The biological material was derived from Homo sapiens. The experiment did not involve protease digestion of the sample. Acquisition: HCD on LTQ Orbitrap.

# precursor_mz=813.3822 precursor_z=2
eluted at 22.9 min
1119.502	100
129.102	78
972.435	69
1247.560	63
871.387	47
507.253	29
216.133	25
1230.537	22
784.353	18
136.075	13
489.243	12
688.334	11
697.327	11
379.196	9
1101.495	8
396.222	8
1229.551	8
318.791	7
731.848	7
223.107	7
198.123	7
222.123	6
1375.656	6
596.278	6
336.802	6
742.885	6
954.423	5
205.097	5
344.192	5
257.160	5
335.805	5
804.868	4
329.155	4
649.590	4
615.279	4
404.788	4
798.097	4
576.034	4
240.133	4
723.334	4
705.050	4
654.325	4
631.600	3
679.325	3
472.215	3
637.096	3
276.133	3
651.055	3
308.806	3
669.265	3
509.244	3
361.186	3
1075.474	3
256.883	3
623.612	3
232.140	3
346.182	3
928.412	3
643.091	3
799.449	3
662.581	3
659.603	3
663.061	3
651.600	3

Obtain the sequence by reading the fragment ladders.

The neutral mass calculated from the precursor m/z 813.3822 and charge 2+ is 1624.750 Da.

We read the y series from the C-terminus, starting from water plus a proton (19.018):
y2 232.140: +213.122 = a gap, perhaps G + R, or N + V
y3 346.182: +114.042 = N
y4 509.244: +163.062 = Y
y5 596.278: +87.034 = S
y6 697.327: +101.049 = T
y7 784.353: +87.026 = S
y8 871.387: +87.034 = S
y9 972.435: +101.048 = T
y10 1119.502: +147.067 = F
y11 1247.560: +128.058 = Q
y12 1375.656: +128.096 = K
Taking the last y ion from MH+ leaves 250.10 = a gap, perhaps S + Y

From the N-terminus, the b series, with one proton (1.007) as its origin:
b(n) 379.196: +378.189 = a stretch that the mass alone does not identify
b(n) 507.253: +128.057 = Q
b(n) 654.325: +147.072 = F

Sequence with mass gaps: {250.10}KQFTSSTSYN{213.122}.

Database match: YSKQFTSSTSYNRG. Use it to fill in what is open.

250.10: YS, 250.095 by calculation
213.122: RG, 213.123 by calculation
Total: 1624.748 Da calculated, 1624.750 Da from the precursor.

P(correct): 0.99
What each peak is:
* 136.075 = Imm-Y
* 198.123 = internal SK-H2O
* 216.133 = internal SK
* 223.107 = a2
* 232.140 = y2
* 257.160 = internal KQ
* 276.133 = internal QF
* 329.155 = y3-NH3
* 344.192 = internal SKQ
* 346.182 = y3
* 361.186 = b3-H2O
* 379.196 = b3
* 489.243 = b4-H2O
* 507.253 = b4
* 509.244 = y4
* 596.278 = y5
* 615.279 = y11-H2O 2+
* 654.325 = b5
* 688.334 = y12 2+
* 697.327 = y6
* 723.334 = y13-NH3 2+
* 731.848 = y13 2+
* 784.353 = y7
* 804.868 = precursor-NH3 2+
* 871.387 = y8
* 954.423 = y9-H2O
* 972.435 = y9
* 1101.495 = y10-H2O
* 1119.502 = y10
* 1229.551 = y11-H2O
* 1230.537 = y11-NH3
* 1247.560 = y11
* 1375.656 = y12